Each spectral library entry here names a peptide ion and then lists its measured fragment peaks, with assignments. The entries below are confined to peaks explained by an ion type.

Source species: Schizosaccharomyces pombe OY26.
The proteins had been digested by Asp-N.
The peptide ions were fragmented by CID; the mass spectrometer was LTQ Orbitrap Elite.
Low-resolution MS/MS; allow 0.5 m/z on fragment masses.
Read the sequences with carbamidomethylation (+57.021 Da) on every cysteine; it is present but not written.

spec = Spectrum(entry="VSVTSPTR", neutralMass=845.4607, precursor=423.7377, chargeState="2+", peakList=[(159.1, 9.69, "a2"), (187.1, 18.60, "b2"), (268.1, 32.93, "b3-18"), (321.7, 10.36, "y6-18^2"), (330.7, 17.48, "y6^2"), (365.3, 8.87, "y7-18^2"), (369.2, 10.74, "b4-18"), (373.2, 26.90, "y3"), (387.2, 16.17, "b4"), (388.1, 3.62, "b4 iso1"), (456.3, 6.93, "b5-18"), (460.3, 47.24, "y4"), (461.2, 7.02, "y4 iso1"), (474.3, 3.54, "b5"), (561.3, 100.00, "y5"), (562.3, 12.89, "y5 iso1"), (660.4, 61.87, "y6"), (661.4, 11.79, "y6 iso1"), (729.4, 3.57, "y7-18"), (747.4, 15.26, "y7"), (748.4, 3.74, "y7 iso1")])
Probability correct: 0.99

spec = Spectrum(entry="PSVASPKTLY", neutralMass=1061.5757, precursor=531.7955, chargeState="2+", peakList=[(182.0, 31.59, "y1"), (185.1, 23.10, "b2"), (266.1, 40.01, "b3-18"), (284.1, 37.74, "b3"), (295.2, 14.00, "y2"), (327.2, 18.08, "a4"), (337.1, 10.19, "b4-18"), (355.2, 33.98, "b4"), (424.2, 47.78, "b5-18"), (442.2, 54.88, "b5"), (443.3, 10.83, "b5 iso1"), (603.3, 16.13, "y5-18"), (621.4, 92.77, "y5"), (622.4, 37.23, "y5 iso1"), (667.5, 22.56, "b7"), (668.5, 9.31, "b7 iso1"), (708.4, 100.00, "y6"), (709.4, 34.18, "y6 iso1"), (761.5, 12.55, "y7-18"), (768.4, 18.38, "b8"), (779.4, 92.53, "y7"), (780.4, 33.20, "y7 iso1"), (878.5, 65.77, "y8"), (881.5, 69.09, "b9"), (882.5, 32.59, "b9 iso1"), (965.5, 38.23, "y9"), (966.5, 14.40, "y9 iso1")])
Probability correct: 0.99

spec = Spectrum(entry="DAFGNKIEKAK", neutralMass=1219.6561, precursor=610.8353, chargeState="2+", peakList=[(200.1, 8.61, "y2-18"), (218.1, 15.93, "y2"), (328.3, 9.80, "y3-18"), (346.3, 12.63, "y3"), (444.5, 20.97, "y8^2"), (475.3, 13.82, "y4"), (518.0, 93.16, "y9^2"), (538.0, 29.35, "b10^2"), (553.5, 100.00, "y10^2"), (570.4, 11.61, "y5-18"), (716.5, 15.55, "y6"), (746.4, 17.47, "b7"), (747.5, 7.78, "b7 iso1"), (830.5, 10.68, "y7"), (869.5, 7.53, "y8-18"), (870.5, 10.64, "y8-17"), (875.5, 24.85, "b8"), (876.6, 9.28, "b8 iso1"), (887.6, 37.11, "y8"), (1003.5, 18.07, "b9"), (1034.6, 7.18, "y9"), (1056.6, 15.30, "b10-18"), (1057.5, 12.82, "b10-18 iso1"), (1074.6, 26.61, "b10"), (1075.6, 12.79, "b10 iso1")])
Probability correct: 0.99